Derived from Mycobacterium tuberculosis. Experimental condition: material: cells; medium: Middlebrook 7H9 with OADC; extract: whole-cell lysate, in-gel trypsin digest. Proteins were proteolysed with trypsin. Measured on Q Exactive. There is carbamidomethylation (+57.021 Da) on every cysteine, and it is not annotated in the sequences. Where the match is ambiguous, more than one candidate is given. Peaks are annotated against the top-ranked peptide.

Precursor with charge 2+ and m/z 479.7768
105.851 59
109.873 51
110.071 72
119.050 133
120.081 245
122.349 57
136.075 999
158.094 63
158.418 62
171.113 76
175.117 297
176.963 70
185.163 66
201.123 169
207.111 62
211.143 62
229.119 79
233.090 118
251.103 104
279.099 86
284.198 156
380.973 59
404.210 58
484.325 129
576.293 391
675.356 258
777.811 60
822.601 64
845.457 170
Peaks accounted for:
158.094: y1-NH3
171.113: b2
175.117: y1
284.198: b3
576.293: y4
675.356: y5
845.457: y7
Ranking:
1. LGLVWNTR, very high
PTMs: none
Molecular formula: C44H71N13O11
Calculated mass: 957.5396 Da